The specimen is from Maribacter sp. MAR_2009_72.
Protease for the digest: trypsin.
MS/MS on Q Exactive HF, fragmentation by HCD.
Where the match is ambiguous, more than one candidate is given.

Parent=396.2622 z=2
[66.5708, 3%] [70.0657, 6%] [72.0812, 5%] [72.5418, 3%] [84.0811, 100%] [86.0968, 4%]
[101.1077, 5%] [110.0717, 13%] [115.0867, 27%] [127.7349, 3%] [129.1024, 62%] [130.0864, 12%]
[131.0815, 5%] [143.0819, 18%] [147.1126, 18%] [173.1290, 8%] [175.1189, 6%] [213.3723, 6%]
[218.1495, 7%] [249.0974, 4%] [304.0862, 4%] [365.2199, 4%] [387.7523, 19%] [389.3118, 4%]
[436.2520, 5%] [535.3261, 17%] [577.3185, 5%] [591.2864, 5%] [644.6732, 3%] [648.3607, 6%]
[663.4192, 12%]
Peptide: KKVAFAK
Probability: 99%
Mods: none
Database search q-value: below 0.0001
Precursor neutral mass: 790.510 Da
Order not fixed by the main ion series: none
Fragment matches:
[66.5708, 3%][unassigned] [70.0657, 6%][unassigned] [72.0812, 5%][V immonium] [72.5418, 3%][unassigned] [84.0811, 100%][K-NH3 immonium] [86.0968, 4%][unassigned]
[101.1077, 5%][a1] [110.0717, 13%][unassigned] [115.0867, 27%][unassigned] [127.7349, 3%][unassigned] [129.1024, 62%][y1-H2O] [130.0864, 12%][y1-NH3]
[131.0815, 5%][unassigned] [143.0819, 18%][unassigned] [147.1126, 18%][y1] [173.1290, 8%][unassigned] [175.1189, 6%][unassigned] [213.3723, 6%][unassigned]
[218.1495, 7%][y2] [249.0974, 4%][unassigned] [304.0862, 4%][unassigned] [365.2199, 4%][y3] [387.7523, 19%][prec-NH3++] [389.3118, 4%][unassigned]
[436.2520, 5%][y4] [535.3261, 17%][y5] [577.3185, 5%][unassigned] [591.2864, 5%][unassigned] [644.6732, 3%][unassigned] [648.3607, 6%][unassigned]
[663.4192, 12%][y6]